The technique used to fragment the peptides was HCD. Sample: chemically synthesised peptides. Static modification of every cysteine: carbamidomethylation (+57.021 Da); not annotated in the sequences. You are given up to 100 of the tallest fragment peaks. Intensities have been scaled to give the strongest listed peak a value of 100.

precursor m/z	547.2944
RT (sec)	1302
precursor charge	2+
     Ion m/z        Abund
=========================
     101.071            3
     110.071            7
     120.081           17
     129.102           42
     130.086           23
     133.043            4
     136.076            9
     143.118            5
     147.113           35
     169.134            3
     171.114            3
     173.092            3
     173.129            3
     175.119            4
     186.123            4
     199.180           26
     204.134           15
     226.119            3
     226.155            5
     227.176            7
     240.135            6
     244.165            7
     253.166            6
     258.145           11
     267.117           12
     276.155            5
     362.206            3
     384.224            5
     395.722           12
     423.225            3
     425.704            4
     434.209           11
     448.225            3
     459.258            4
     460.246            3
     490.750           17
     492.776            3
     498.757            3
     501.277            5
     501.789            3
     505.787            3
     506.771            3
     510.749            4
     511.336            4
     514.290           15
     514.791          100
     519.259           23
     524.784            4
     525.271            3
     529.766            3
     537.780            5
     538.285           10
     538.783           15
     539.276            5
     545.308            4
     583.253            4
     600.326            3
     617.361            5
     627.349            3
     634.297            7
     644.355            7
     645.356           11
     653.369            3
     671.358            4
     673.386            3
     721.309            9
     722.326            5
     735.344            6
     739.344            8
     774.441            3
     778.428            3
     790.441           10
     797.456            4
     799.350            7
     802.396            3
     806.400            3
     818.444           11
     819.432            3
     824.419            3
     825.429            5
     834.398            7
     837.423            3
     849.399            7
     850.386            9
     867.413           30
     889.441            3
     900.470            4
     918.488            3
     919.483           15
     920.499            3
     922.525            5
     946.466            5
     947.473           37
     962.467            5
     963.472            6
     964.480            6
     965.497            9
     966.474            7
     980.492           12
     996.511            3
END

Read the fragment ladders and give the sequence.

The precursor at m/z 547.2944 with charge 2+ has a neutral mass of 1092.574 Da.

y ladder from the C-terminus, baseline water + proton = 19.018:
y1 147.113: +128.095 = K
y2 276.155: +129.042 = E
y3 423.225: +147.070 = F
y4 583.253: +160.028 = C(+57.02)
y5 739.344: +156.091 = R
y6 867.413: +128.069 = Q
y7 980.492: +113.079 = L/I
What remains between the final y ion and the whole peptide (MH+)? 113.09 = L/I

Reading from the N-terminal end, the b series starts at a proton (1.007):
b2 227.176: +226.169 = a gap consistent with L/I + L/I
b4 511.336: +284.160 = a gap that may be Q + R (this step gives no order)
b5 671.358: +160.022 = C(+57.02)
b6 818.444: +147.086 = F
b7 947.473: +129.029 = E
Whole peptide (MH+, less water) minus the last b ion: 128.10 = K

The matching sequence is LLQRCFEK, which has a calculated mass of 1092.575 Da. Note that the steps do not separate L from I.

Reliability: firm
Fragment ions: 129.102 is y1-H2O, 947.473 is b7, 147.113 is y1, 867.413 is y6, 199.180 is a2, 130.086 is y1-NH3, 120.081 is imm. F, 490.750 is y7 2+, 919.483 is a7, 538.783 is prec-NH3 2+, 980.492 is y7, 434.209 is y6 2+, 818.444 is b6, 258.145 is y2-H2O, 790.441 is a6, 538.285 is prec-H2O 2+, 850.386 is y6-NH3, 739.344 is y5, 849.399 is y6-H2O, 227.176 is b2, 964.480 is y7-NH3 M+1, 963.472 is y7-NH3, 276.155 is y2, 722.326 is y5-NH3, 583.253 is y4, 671.358 is b5, 511.336 is b4, 425.704 is y6-NH3 2+, 133.043 is imm. C(cam), 101.071 is imm. Q, 423.225 is y3